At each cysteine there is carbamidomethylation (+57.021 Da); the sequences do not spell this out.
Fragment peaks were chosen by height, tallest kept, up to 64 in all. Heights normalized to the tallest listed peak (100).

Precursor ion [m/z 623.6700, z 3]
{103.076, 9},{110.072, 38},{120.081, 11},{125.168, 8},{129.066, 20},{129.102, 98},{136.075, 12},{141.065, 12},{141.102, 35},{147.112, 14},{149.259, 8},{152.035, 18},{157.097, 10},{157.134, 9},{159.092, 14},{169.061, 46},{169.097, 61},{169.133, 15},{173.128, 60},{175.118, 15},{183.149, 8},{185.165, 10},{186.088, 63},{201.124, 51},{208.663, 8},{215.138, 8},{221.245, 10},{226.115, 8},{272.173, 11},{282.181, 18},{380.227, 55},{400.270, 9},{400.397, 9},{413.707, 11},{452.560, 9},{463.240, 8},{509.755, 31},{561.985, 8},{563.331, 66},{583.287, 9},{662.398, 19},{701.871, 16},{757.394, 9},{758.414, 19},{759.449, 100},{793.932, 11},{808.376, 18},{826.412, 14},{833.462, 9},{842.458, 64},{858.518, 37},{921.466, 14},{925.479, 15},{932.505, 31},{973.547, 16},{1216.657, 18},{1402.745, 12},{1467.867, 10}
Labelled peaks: 175.118 y1, 272.173 y2, 400.270 y3, 563.331 y4, 662.398 y5, 759.449 y6, 380.227 y6^2+, 858.518 y7, 973.547 y8, 1216.657 y10, 1402.745 y11, 701.871 y11^2+, 758.414 y12^2+, 793.932 y13^2+, 842.458 y14^2+, 186.088 b2, 833.462 y14-H2O^2+, 169.061 b2-NH3, 141.102 int PA-CO, 169.097 int PA, 282.181 int PAL, 583.287 int PALWD, 136.075 Y immonium, 159.092 W immonium
Call: GQPALWDKDVPVYKPR, almost certain, 99%
Mods: none
Elemental formula: C87H133N23O23
Monoisotopic mass: 1867.9945 Da
Precursor mass error: -3.4 ppm
Intensity explained: 54%
Bonds covered: 13 of 15
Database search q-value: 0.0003
Protein match: Choline dehydrogenase, mitochondrial (CHDH, Q8NE62)
Residues: 573-588
Organism: Homo sapiens
Precursor neutral mass: 1867.988 Da
Residues the ladder does not order: G1-Q2, D7-K8

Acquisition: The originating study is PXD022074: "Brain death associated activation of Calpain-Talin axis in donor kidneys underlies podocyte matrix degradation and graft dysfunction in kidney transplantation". Sample organism: Homo sapiens. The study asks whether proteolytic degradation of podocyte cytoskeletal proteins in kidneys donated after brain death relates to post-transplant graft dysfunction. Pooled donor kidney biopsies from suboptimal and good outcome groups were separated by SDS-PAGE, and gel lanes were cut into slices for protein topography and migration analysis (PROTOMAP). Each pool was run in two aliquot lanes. Recorded for this sample: run type: fraction series; material: kidney cortex biopsy, pooled; fraction: gel slice 06. Peptides were produced with trypsin as the protease. Recorded on Q Exactive HF.